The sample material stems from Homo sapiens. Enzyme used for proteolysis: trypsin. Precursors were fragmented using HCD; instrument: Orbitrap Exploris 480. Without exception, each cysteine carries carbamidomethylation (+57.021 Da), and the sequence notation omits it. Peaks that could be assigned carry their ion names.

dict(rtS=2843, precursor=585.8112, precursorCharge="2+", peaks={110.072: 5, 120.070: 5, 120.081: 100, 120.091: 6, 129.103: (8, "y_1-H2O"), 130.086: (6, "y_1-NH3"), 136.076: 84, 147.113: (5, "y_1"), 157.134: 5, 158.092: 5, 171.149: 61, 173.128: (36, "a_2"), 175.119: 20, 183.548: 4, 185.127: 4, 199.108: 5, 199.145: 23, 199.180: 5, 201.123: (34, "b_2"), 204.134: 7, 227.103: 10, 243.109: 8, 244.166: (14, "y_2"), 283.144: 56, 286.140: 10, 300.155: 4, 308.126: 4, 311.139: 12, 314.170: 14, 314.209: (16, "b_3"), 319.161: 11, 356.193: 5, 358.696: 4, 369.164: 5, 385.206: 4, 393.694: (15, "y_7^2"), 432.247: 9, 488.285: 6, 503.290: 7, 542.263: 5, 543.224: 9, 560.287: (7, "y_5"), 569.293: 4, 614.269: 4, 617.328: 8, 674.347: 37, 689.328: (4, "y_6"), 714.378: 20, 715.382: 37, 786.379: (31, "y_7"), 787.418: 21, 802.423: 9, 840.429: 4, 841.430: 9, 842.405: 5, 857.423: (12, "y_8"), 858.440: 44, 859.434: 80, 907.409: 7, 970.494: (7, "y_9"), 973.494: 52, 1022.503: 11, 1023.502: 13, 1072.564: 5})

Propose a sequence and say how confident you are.
SLLAPEMGQPK
Estimated probability: 99%
Likely co-fragmented peptide: VVDALGNAIDGK (2+), giving 199.145 b_2 | 204.134 y_2 | 314.170 b_3 | 319.161 y_3 | 385.206 b_4 | 432.247 y_4 | 617.328 y_6 | 674.347 y_7 | 973.494 y_10 | 1072.564 y_11